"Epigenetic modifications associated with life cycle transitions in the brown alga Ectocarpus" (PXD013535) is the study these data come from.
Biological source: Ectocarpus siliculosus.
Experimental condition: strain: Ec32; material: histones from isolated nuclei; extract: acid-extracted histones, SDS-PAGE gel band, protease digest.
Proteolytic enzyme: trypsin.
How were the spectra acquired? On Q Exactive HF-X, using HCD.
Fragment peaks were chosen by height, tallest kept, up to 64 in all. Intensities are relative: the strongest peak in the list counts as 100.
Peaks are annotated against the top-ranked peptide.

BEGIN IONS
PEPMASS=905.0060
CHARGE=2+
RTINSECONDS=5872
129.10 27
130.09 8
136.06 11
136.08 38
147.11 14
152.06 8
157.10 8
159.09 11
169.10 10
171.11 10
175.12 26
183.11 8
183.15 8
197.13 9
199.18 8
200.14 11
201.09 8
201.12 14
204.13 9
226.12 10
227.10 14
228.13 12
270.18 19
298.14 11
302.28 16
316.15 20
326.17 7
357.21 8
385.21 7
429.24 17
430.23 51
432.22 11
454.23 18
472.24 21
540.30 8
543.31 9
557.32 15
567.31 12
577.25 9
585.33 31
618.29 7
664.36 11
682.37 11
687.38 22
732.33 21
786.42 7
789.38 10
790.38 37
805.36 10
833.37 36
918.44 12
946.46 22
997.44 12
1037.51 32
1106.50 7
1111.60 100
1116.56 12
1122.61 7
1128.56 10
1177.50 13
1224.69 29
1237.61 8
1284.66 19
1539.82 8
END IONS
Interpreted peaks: a2 at 129.10 | y1-NH3 at 130.09 | y1 at 147.11 | b2 at 157.10 | internal-IS-H2O at 183.11 | internal-IS at 201.12 | y2 at 204.13 | internal-PQ[Deamidated] at 227.10 | b3 at 270.18 | y3-NH3 at 316.15 | internal-LPD at 326.17 | b4 at 357.21 | internal-DLVG at 385.21 | y4 at 430.23 | b5-H2O at 454.23 | b5 at 472.24 | y5 at 543.31 | b6-H2O at 567.31 | b6 at 585.33 | y7 at 687.38 | y8 at 786.42 | y11 at 1111.60 | y12 at 1224.69 | y15 at 1539.82
Peptide matches:
#1 GVISDILPDLVGSLPQ[Deamidated]GK (confidence 98%)
PTMs: deamidation on Q16
Chemical formula: C81H137N19O27
Mass error: +2.4 ppm
Matched intensity: 46%
Protein: Uncharacterized protein (Esi_0283_0013, D8LK88)
Position in protein: 873-890
Organism: Ectocarpus siliculosus
Precursor neutral mass: 1807.997 Da
Residues whose order the peaks leave open: G1-V2, P8-L10, G12-S13, P15-Q16